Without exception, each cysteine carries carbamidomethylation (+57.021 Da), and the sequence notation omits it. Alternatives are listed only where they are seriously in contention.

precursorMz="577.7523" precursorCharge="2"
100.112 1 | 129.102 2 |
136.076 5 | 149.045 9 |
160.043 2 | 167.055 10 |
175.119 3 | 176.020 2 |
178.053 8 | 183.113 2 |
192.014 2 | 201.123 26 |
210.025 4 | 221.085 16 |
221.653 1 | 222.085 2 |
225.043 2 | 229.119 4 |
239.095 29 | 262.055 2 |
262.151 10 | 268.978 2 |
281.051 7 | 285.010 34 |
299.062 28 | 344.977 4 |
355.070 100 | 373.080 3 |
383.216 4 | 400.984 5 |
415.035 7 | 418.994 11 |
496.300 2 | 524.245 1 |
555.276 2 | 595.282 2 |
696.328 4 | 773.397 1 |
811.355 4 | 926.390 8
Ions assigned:
- y1, 175.12
- y2, 262.15
- y4, 524.25
- y5, 595.28
- y6, 696.33
- y7, 811.36
- y8, 926.39
- b2, 229.12
- a2, 201.12
First choice: DLDDTAFDSR
Chance of being right: 0.99
Modified residues: none; Calculated mass: 1153.4887 Da; Precursor error: +1.1 ppm; Matched intensity: 17%; Bonds covered: 7 of 9

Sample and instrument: Protease used: trypsin. The instrument in this experiment was Orbitrap Fusion. Where isotope peaks gave a fragment's charge, it was converted to its singly charged m/z.